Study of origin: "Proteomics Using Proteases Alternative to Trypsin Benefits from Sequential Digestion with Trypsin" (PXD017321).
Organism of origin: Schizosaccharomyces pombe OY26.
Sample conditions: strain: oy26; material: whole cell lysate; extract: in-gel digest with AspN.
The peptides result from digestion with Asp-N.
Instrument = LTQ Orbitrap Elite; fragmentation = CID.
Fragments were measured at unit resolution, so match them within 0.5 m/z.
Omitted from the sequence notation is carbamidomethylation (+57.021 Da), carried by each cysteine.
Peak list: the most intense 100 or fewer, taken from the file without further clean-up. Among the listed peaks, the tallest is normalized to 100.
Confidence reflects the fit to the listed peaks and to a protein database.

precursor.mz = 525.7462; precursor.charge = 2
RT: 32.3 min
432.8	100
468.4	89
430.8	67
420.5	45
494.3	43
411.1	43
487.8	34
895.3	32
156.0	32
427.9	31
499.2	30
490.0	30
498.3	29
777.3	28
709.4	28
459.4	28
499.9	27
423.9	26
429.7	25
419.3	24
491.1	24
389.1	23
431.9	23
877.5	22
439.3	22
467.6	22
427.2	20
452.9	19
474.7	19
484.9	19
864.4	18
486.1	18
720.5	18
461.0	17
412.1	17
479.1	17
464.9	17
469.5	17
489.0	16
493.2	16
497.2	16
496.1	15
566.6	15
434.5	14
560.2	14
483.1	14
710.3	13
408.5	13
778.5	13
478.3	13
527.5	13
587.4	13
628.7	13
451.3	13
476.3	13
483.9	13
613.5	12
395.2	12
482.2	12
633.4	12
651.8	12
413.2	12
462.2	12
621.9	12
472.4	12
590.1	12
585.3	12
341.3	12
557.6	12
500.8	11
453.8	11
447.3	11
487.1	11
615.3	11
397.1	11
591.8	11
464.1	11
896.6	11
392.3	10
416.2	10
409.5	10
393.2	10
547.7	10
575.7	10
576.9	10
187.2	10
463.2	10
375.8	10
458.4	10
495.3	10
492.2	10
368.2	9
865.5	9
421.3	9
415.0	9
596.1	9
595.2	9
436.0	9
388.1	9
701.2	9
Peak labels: 156.0: y1 +H, 633.4: y5, 777.3: y7 +GS, 864.4: y8 +S, 432.8: y8++, 468.4: y9++ +A, 187.2: b2 +DA, 895.3: b9, 865.5: y8 isotope
ID: DASGSKYSVH
Est. probability: 99%
Calculated mass: 1049.4778 Da
Intensity explained: 18%
Order not shown by the fragments: G4-S5, K6-V9